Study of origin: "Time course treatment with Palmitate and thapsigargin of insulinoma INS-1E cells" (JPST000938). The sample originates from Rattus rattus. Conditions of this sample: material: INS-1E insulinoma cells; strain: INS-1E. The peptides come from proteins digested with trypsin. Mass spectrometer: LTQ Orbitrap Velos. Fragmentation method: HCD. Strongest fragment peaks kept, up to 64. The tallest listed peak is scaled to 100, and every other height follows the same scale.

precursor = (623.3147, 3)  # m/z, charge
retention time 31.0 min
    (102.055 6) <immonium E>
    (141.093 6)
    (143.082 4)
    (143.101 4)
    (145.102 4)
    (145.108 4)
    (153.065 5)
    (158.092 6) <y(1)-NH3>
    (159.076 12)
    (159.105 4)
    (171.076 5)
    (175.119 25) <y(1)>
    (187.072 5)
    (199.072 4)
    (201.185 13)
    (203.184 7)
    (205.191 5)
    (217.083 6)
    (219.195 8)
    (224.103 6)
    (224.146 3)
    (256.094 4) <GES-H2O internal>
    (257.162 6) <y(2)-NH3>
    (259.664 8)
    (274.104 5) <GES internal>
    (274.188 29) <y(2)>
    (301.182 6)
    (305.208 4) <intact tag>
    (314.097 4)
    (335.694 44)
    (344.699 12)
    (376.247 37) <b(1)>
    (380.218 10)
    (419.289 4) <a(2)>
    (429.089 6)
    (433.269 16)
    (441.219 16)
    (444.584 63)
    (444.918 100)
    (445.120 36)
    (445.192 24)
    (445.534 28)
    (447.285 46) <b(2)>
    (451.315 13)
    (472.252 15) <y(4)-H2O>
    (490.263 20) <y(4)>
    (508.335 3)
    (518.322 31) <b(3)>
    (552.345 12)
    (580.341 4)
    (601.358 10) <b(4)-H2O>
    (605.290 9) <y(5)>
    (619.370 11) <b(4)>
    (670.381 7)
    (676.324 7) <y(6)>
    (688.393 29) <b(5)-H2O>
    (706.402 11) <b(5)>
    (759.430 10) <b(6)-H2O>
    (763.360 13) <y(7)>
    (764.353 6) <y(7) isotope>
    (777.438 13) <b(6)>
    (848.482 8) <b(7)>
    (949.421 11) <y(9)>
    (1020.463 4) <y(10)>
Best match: [iTRAQ8plex]-AAATSAAAGESADSEVR (prob. 99%)
Modifications: an iTRAQ 8-plex tag on the N-terminus
Chemical formula: C68[13C]7H126N23[15N]O31
Theoretical neutral mass: 1866.9226 Da
Backbone bonds with an ion: 14 of 16
Protein: Pantothenate kinase 2 (Pank2, F1LT70)
Location: 29-45
Stretches of unproven order: G9-E10, S14-E15